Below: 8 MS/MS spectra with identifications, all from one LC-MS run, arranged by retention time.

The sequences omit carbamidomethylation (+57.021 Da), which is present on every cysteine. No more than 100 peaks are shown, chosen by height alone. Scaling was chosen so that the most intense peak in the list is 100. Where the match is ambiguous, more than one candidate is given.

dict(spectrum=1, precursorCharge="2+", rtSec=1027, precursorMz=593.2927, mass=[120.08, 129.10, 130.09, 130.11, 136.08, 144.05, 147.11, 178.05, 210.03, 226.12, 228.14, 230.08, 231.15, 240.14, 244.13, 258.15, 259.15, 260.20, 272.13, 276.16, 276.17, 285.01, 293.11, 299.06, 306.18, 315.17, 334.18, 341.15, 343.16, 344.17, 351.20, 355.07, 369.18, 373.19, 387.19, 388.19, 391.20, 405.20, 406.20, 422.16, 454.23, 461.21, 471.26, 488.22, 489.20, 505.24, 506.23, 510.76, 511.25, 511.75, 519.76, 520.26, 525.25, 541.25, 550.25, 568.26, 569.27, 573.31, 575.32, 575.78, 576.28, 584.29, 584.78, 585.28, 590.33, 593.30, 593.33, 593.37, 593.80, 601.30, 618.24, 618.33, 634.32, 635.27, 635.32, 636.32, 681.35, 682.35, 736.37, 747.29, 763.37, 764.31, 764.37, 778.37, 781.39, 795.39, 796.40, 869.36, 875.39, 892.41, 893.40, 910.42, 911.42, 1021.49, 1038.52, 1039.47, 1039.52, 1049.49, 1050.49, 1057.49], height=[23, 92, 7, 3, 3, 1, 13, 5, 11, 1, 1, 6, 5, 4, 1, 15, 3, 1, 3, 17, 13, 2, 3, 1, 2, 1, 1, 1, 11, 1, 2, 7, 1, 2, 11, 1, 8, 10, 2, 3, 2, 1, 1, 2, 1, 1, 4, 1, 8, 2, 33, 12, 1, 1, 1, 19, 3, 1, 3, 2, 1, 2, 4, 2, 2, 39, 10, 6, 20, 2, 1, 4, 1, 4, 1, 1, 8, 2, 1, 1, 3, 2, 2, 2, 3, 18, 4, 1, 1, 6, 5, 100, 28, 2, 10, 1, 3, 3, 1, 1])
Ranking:
1. FKDNLYEEK - 99%
Annotated peaks: 147.11 y1, 276.16 y2, 405.20 y3, 568.26 y4, 681.35 y5, 795.39 y6, 1038.52 y8, 519.76 y8^2+, 276.17 b2, 391.20 b3, 505.24 b4, 618.33 b5, 781.39 b6, 1039.47 b8, 129.10 y1-H2O, 130.09 y1-NH3, 258.15 y2-H2O, 387.19 y3-H2O, 550.25 y4-H2O, 778.37 y6-NH3, 1021.49 y8-NH3, 510.76 y8-H2O^2+, 511.25 y8-NH3^2+, 259.15 b2-NH3, 373.19 b3-H2O, 488.22 b4-NH3, 601.30 b5-NH3, 590.33 a5, 584.29 precursor-H2O^2+, 584.78 precursor-NH3^2+, 593.30 precursor^2+, 228.14 int. NL, 230.08 int. DN, 244.13 int. KD, 293.11 int. YE, 343.16 int. DNL, 406.20 int. LYE, 422.16 int. YEE, 471.26 int. KDNL, 506.23 int. DNLY, 120.08 immonium F, 136.08 immonium Y, 130.11 y1-H2O isotope, 344.17 int. DNL isotope, 388.19 y3-H2O isotope, 511.75 y8-NH3^2+ isotope, 520.26 y8^2+ isotope, 569.27 y4 isotope, 585.28 precursor-NH3^2+ isotope, 593.80 precursor^2+ isotope, 682.35 y5 isotope, 796.40 y6 isotope, 1039.52 y8 isotope

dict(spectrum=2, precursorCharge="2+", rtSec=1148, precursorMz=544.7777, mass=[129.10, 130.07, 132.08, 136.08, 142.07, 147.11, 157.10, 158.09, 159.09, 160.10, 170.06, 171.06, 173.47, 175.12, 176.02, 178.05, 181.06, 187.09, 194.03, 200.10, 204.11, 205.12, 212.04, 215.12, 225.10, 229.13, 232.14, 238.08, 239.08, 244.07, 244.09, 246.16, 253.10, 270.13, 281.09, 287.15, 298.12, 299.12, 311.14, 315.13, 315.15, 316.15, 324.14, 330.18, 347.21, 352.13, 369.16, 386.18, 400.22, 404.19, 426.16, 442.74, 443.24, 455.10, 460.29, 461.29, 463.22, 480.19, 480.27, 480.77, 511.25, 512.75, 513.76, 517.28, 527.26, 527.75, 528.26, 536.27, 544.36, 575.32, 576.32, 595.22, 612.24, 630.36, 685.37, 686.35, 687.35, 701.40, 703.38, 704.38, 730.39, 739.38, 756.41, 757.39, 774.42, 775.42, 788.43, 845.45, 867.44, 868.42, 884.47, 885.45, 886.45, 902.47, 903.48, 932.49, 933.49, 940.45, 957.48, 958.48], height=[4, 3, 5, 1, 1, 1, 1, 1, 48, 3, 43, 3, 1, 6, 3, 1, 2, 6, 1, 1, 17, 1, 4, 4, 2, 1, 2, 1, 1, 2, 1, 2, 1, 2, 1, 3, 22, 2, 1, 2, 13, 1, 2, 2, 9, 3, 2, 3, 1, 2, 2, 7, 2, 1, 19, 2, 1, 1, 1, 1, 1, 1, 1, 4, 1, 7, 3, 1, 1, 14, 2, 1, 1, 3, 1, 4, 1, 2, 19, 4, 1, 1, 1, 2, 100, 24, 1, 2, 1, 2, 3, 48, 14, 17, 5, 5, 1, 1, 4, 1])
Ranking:
1. WQAQDITAR - 99%
Annotated peaks: 175.12 y1, 246.16 y2, 347.21 y3, 460.29 y4, 575.32 y5, 703.38 y6, 774.42 y7, 902.47 y8, 315.15 b2, 386.18 b3, 158.09 y1-NH3, 229.13 y2-NH3, 330.18 y3-NH3, 685.37 y6-H2O, 686.35 y6-NH3, 756.41 y7-H2O, 757.39 y7-NH3, 884.47 y8-H2O, 885.45 y8-NH3, 442.74 y8-H2O^2+, 298.12 b2-NH3, 369.16 b3-NH3, 612.24 b5-NH3, 287.15 a2, 536.27 precursor-NH3^2+, 200.10 int. QA, 244.09 int. QD, 315.13 int. AQD, 159.09 immonium W, 160.10 immonium W isotope, 299.12 b2-NH3 isotope, 316.15 b2 isotope, 443.24 y8-H2O^2+ isotope, 461.29 y4 isotope, 576.32 y5 isotope, 687.35 y6-NH3 isotope, 704.38 y6 isotope, 775.42 y7 isotope, 886.45 y8-NH3 isotope, 903.48 y8 isotope

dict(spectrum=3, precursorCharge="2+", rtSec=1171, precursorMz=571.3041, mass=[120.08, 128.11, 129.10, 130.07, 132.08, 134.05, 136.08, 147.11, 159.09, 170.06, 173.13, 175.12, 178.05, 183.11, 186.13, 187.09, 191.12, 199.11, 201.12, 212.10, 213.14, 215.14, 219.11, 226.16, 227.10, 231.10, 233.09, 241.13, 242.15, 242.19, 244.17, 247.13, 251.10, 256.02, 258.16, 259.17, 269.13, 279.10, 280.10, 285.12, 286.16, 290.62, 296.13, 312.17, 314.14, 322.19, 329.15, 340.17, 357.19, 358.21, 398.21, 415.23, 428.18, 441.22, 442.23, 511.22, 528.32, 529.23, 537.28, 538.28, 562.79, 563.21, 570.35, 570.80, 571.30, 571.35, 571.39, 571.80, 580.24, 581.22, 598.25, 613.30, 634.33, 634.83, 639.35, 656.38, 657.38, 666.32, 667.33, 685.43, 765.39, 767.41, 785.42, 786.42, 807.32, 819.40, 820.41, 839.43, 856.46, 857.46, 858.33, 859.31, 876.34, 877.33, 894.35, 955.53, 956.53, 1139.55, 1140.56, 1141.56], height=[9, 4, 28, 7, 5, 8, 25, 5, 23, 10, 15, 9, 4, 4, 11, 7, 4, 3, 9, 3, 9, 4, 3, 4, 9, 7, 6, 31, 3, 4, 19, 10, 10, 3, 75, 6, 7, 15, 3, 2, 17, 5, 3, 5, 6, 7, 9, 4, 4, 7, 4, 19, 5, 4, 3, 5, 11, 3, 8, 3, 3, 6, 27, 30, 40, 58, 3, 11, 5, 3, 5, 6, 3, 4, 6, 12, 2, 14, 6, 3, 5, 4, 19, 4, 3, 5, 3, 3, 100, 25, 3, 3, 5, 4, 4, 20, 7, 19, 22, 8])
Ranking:
1. WVAEQIGNPK - 99%
Annotated peaks: 147.11 y1, 244.17 y2, 358.21 y3, 415.23 y4, 528.32 y5, 656.38 y6, 785.42 y7, 856.46 y8, 955.53 y9, 286.16 b2, 357.19 b3, 129.10 y1-H2O, 226.16 y2-H2O, 398.21 y4-NH3, 639.35 y6-NH3, 767.41 y7-H2O, 839.43 y8-NH3, 258.16 a2, 562.79 precursor-NH3^2+, 212.10 int. NP, 242.15 int. QI, 329.15 int. AEQ, 442.23 int. AEQI, 159.09 immonium W, 259.17 a2 isotope, 657.38 y6 isotope, 786.42 y7 isotope, 857.46 y8 isotope, 956.53 y9 isotope

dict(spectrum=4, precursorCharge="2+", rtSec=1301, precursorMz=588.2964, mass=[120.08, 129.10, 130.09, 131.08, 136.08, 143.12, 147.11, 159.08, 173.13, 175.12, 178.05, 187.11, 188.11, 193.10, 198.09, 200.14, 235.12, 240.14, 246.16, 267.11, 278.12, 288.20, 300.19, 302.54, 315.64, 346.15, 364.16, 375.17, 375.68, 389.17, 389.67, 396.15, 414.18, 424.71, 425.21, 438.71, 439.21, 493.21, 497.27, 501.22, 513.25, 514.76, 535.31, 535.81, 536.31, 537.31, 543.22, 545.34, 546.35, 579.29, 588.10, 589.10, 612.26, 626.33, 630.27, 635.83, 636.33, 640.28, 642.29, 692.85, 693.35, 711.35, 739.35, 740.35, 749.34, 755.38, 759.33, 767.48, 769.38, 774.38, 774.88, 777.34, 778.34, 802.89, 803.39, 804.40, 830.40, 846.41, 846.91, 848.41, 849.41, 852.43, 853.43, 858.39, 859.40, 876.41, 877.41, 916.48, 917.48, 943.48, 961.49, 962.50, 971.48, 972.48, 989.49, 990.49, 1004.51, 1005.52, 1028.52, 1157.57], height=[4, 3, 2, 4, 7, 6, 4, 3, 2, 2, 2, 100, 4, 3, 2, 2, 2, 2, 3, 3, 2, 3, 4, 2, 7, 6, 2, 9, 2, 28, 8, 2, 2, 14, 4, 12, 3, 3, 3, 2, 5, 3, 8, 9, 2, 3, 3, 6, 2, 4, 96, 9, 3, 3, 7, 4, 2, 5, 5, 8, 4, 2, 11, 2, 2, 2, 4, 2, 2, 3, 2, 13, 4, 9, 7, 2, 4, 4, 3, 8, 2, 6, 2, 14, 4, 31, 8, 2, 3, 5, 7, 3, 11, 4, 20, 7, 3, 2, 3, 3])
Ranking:
1. HPEHEFVIPA - 99%
Annotated peaks: 187.11 y2, 300.19 y3, 235.12 b2, 364.16 b3, 501.22 b4, 630.27 b5, 315.64 b5^2+, 777.34 b6, 389.17 b6^2+, 876.41 b7, 438.71 b7^2+, 989.49 b8, 346.15 b3-H2O, 612.26 b5-H2O, 759.33 b6-H2O, 858.39 b7-H2O, 971.48 b8-H2O, 749.34 a6, 848.41 a7, 961.49 a8, 267.11 int. EH, 396.15 int. EHE, 414.18 int. HEF, 493.21 int. PEHE, 513.25 int. HEFV, 543.22 int. EHEF, 640.28 int. PEHEF, 739.35 int. PEHEFV, 120.08 immonium F, 188.11 y2 isotope, 389.67 b6^2+ isotope, 439.21 b7^2+ isotope, 740.35 int. PEHEFV isotope, 778.34 b6 isotope, 849.41 a7 isotope, 859.40 b7-H2O isotope, 877.41 b7 isotope, 962.50 a8 isotope, 972.48 b8-H2O isotope, 990.49 b8 isotope

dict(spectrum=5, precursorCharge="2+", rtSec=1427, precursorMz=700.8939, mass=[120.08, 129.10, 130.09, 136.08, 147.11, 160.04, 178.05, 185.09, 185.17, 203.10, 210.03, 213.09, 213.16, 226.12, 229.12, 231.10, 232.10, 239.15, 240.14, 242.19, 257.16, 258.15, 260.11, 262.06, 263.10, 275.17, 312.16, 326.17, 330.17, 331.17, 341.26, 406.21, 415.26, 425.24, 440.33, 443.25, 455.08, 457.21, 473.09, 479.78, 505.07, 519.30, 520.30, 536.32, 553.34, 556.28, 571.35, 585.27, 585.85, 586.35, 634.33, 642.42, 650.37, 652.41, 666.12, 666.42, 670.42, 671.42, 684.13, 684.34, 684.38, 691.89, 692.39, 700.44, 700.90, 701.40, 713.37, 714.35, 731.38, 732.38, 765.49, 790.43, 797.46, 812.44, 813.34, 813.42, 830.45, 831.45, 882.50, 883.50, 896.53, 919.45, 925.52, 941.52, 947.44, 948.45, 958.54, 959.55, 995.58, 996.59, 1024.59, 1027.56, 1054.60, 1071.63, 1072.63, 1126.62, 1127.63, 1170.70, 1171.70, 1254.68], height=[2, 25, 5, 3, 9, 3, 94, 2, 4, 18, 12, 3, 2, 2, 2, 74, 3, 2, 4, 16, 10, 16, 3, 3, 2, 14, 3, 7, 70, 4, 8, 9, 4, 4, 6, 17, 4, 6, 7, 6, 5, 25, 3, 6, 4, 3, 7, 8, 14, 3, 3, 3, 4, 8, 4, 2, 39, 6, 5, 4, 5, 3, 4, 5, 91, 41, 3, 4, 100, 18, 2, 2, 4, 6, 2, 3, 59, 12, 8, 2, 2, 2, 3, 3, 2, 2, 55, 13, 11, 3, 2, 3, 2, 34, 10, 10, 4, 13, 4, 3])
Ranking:
1. TEVLKVPDLMQK - 99%
Annotated peaks: 147.11 y1, 275.17 y2, 406.21 y3, 519.30 y4, 634.33 y5, 731.38 y6, 830.45 y7, 958.54 y8, 479.78 y8^2+, 1071.63 y9, 536.32 y9^2+, 1170.70 y10, 585.85 y10^2+, 650.37 y11^2+, 231.10 b2, 330.17 b3, 443.25 b4, 571.35 b5, 670.42 b6, 882.50 b8, 995.58 b9, 1126.62 b10, 1254.68 b11, 129.10 y1-H2O, 130.09 y1-NH3, 257.16 y2-H2O, 258.15 y2-NH3, 713.37 y6-H2O, 714.35 y6-NH3, 812.44 y7-H2O, 813.42 y7-NH3, 941.52 y8-NH3, 1054.60 y9-NH3, 213.09 b2-H2O, 312.16 b3-H2O, 425.24 b4-H2O, 553.34 b5-H2O, 652.41 b6-H2O, 203.10 a2, 415.26 a4, 642.42 a6, 691.89 precursor-H2O^2+, 692.39 precursor-NH3^2+, 700.90 precursor^2+, 185.17 int. VL-CO, 213.16 int. VL, 229.12 int. EV, 242.19 int. LK, 260.11 int. MQ, 326.17 int. PDL, 341.26 int. VLK, 440.33 int. VLKV, 457.21 int. PDLM, 585.27 int. PDLMQ, 232.10 b2 isotope, 331.17 b3 isotope, 520.30 y4 isotope, 586.35 y10^2+ isotope, 671.42 b6 isotope, 701.40 precursor^2+ isotope, 732.38 y6 isotope, 831.45 y7 isotope, 883.50 b8 isotope, 959.55 y8 isotope, 996.59 b9 isotope, 1072.63 y9 isotope, 1127.63 b10 isotope, 1171.70 y10 isotope

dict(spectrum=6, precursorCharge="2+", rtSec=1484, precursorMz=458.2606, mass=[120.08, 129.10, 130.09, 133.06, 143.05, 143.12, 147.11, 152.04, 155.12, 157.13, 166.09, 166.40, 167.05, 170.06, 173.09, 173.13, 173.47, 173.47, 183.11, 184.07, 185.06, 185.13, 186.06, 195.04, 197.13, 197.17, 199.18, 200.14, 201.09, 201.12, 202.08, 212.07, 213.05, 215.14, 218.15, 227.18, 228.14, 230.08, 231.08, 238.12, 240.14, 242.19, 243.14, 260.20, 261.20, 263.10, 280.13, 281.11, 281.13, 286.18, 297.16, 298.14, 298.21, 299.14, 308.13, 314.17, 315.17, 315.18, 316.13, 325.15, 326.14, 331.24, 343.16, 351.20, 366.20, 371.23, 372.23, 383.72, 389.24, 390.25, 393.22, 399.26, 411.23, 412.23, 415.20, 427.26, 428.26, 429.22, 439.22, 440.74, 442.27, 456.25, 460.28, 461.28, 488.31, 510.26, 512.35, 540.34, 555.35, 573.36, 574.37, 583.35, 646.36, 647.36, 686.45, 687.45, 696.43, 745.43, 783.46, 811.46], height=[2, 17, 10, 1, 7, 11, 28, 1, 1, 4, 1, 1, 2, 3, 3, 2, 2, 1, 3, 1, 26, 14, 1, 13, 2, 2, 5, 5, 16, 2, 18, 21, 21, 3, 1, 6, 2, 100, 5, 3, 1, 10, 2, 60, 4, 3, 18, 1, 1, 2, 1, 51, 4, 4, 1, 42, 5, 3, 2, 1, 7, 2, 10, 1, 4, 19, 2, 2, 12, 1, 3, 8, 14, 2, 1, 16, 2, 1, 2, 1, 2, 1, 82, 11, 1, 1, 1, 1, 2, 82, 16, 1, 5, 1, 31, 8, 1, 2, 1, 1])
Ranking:
1. DNILAEIK - 99%
Annotated peaks: 147.11 y1, 260.20 y2, 389.24 y3, 460.28 y4, 573.36 y5, 686.45 y6, 230.08 b2, 343.16 b3, 456.25 b4, 129.10 y1-H2O, 130.09 y1-NH3, 242.19 y2-H2O, 371.23 y3-H2O, 442.27 y4-H2O, 555.35 y5-H2O, 783.46 y7-NH3, 212.07 b2-H2O, 213.05 b2-NH3, 325.15 b3-H2O, 326.14 b3-NH3, 439.22 b4-NH3, 510.26 b5-NH3, 202.08 a2, 315.17 a3, 157.13 int. LA-CO, 173.09 int. AE-CO, 185.13 int. LA, 199.18 int. IL-CO, 200.14 int. NI-CO, 201.09 int. AE, 215.14 int. EI-CO, 227.18 int. IL, 228.14 int. NI, 243.14 int. EI, 298.21 int. ILA, 314.17 int. LAE, 427.26 int. ILAE, 231.08 b2 isotope, 261.20 y2 isotope, 315.18 int. LAE isotope, 372.23 y3-H2O isotope, 390.25 y3 isotope, 428.26 int. ILAE isotope, 461.28 y4 isotope, 574.37 y5 isotope, 687.45 y6 isotope

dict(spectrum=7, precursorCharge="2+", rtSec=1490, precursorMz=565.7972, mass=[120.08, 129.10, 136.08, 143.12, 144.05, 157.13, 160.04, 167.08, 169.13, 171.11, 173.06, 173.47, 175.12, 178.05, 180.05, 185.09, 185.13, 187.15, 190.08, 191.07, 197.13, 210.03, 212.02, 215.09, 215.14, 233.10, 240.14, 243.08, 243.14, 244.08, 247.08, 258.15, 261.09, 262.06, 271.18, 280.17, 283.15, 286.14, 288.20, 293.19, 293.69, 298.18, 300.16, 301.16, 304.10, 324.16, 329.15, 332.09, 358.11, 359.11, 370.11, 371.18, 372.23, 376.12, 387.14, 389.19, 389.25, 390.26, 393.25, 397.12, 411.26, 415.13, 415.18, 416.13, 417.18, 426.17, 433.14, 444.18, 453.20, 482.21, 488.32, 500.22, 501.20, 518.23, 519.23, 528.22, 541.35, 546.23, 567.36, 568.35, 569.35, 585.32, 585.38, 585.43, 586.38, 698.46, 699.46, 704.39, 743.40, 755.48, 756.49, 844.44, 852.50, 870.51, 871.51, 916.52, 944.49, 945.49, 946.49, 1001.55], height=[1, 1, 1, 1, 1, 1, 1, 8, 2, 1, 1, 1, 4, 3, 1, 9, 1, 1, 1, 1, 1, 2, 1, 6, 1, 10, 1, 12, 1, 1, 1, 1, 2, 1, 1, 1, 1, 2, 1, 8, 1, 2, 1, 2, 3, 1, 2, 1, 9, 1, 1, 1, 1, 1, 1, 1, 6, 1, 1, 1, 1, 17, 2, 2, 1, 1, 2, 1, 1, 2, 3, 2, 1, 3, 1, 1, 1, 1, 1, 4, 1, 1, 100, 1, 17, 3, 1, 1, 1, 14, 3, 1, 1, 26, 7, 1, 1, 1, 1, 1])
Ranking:
1. EMDGLPVTIR - 99%
Annotated peaks: 175.12 y1, 288.20 y2, 389.25 y3, 488.32 y4, 585.38 y5, 293.19 y5^2+, 698.46 y6, 755.48 y7, 870.51 y8, 1001.55 y9, 261.09 b2, 376.12 b3, 433.14 b4, 546.23 b5, 271.18 y2-NH3, 372.23 y3-NH3, 568.35 y5-NH3, 852.50 y8-H2O, 243.08 b2-H2O, 358.11 b3-H2O, 415.13 b4-H2O, 528.22 b5-H2O, 233.10 a2, 518.23 a5, 143.12 int. GL-CO, 169.13 int. PV-CO, 171.11 int. GL, 173.06 int. DG, 187.15 int. TI-CO, 197.13 int. PV, 215.14 int. TI, 247.08 int. MD, 280.17 int. PVT-H2O, 286.14 int. DGL, 298.18 int. PVT, 304.10 int. MDG, 411.26 int. LPVT, 417.18 int. MDGL, 244.08 b2-H2O isotope, 293.69 y5^2+ isotope, 359.11 b3-H2O isotope, 390.26 y3 isotope, 416.13 b4-H2O isotope, 519.23 a5 isotope, 569.35 y5-NH3 isotope, 586.38 y5 isotope, 699.46 y6 isotope, 756.49 y7 isotope, 871.51 y8 isotope

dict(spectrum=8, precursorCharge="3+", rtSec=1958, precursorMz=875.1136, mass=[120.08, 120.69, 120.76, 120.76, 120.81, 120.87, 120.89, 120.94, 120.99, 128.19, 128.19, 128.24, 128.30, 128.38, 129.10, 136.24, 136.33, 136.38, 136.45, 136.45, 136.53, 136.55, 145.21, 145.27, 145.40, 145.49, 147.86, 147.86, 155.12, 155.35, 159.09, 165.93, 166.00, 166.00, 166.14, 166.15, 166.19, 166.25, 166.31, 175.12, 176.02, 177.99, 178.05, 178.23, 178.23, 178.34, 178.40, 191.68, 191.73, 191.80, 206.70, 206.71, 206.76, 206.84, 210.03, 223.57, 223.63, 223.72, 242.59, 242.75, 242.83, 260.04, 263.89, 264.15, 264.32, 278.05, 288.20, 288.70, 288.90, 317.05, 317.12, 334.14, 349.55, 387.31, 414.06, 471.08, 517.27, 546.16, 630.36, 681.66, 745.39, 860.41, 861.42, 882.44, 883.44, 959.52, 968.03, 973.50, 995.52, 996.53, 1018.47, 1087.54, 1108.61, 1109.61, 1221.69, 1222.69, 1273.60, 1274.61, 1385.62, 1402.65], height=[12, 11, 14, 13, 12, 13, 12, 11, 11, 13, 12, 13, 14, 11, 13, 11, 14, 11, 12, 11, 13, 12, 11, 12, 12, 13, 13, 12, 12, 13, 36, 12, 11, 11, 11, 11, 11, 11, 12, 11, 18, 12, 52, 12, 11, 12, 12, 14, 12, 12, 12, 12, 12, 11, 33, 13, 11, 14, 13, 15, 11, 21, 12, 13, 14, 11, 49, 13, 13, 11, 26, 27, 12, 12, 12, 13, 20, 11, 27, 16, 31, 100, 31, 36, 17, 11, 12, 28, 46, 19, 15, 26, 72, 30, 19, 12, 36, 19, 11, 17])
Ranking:
1. KYIFSNEILIEGENIDDLNDLR - 99%
Annotated peaks: 175.12 y1, 288.20 y2, 517.27 y4, 630.36 y5, 745.39 y6, 860.41 y7, 973.50 y8, 1087.54 y9, 1273.60 y11, 1402.65 y12, 882.44 b7, 995.52 b8, 1108.61 b9, 1221.69 b10, 1385.62 y12-NH3, 120.08 immonium F, 861.42 y7 isotope, 883.44 b7 isotope, 996.53 b8 isotope, 1109.61 b9 isotope, 1222.69 b10 isotope, 1274.61 y11 isotope

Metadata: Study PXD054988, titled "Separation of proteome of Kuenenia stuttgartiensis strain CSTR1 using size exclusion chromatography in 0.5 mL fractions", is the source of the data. Species sampled: Candidatus Kuenenia stuttgartensis. Cell extract of the anammox bacterium Kuenenia stuttgartiensis strain CSTR1 was separated by size exclusion chromatography into 0.5 mL fractions. Each fraction and the crude extract were analysed by shotgun proteomics to map protein elution profiles. Sample details: run type: fraction series; strain: CSTR1; material: cell extract; extract: size exclusion fraction F3 (0.5 mL); fraction: F3. The peptides come from proteins digested with trypsin. The measurements used Orbitrap Fusion as the mass spectrometer and HCD for fragmentation.